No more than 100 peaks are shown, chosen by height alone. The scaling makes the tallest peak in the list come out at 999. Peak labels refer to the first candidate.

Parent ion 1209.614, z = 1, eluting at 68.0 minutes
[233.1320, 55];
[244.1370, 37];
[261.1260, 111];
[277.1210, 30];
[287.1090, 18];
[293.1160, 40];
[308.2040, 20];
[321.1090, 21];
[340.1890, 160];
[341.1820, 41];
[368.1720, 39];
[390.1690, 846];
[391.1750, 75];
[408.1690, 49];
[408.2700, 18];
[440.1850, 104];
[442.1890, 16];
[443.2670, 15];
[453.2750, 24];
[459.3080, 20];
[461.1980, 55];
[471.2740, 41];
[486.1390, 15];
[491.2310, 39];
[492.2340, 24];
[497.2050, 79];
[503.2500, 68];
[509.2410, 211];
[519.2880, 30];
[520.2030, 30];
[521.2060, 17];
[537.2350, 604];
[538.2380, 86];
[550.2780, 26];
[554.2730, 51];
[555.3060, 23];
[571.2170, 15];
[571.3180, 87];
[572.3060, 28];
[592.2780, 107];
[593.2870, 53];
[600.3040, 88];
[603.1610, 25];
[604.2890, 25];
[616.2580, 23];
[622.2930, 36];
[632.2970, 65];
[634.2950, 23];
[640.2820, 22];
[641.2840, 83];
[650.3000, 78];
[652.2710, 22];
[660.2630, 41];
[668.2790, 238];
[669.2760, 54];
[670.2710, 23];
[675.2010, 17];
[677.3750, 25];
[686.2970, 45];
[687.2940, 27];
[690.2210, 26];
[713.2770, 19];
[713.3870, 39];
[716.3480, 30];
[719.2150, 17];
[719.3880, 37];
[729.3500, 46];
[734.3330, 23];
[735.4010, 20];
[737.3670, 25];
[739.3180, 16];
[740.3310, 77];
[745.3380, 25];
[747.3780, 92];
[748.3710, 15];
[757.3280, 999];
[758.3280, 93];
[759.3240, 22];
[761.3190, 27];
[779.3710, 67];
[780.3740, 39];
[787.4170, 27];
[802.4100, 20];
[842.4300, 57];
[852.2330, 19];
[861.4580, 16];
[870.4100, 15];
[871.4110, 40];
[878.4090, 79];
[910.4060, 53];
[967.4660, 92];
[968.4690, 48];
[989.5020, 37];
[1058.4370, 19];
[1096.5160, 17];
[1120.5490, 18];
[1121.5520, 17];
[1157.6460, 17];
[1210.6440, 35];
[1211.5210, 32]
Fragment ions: y3 +FMA = 368.1720, y4 +E = 497.2050, y5 +Y = 660.2630, y6 +P = 757.3280, y7 +I = 870.4100, y8 +P = 967.4660, y9 +E = 1096.5160, b3 +LEP = 340.1890, b4 +I = 453.2750, b6 +PY = 713.3870, b7 +E = 842.4300, b8 +F = 989.5020, b9 +M = 1120.5490, y6-H2O = 739.3180, internal PIP = 308.2040, internal PYE = 390.1690, internal YEF = 440.1850, internal IPYE = 503.2500, internal PYEF = 537.2350, internal PIPYE = 600.3040, internal PYEFM = 668.2790, internal PIPYEF = 747.3780, internal PYE+i = 391.1750, internal PYEF+i = 538.2380, internal PYEFM+i = 669.2760, internal PYEFM+2i = 670.2710, internal PIPYEF+i = 748.3710, y6+i = 758.3280, y6+2i = 759.3240, y8+i = 968.4690, b9+i = 1121.5520
Candidates:
  LEPIPYEFMA (prob. 90%)
PTMs: none | Elemental formula: C58H84N10O16S | Calculated mass: 1208.5787 Da | Share of listed intensity explained: 61% | Bonds covered: 9 of 9 | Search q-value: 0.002 | Protein match: Large ribosomal subunit protein eL21 (RPL21, P46778) | Organism: Homo sapiens | Observed mass: 1208.607 Da | Order taken from the database: none

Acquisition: The sample was prepared from Homo sapiens. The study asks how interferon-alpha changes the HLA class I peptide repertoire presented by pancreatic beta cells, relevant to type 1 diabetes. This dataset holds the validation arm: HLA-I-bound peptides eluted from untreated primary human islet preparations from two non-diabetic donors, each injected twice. There was no protease digestion in this experiment. The mass spectrometer was timsTOF SCP.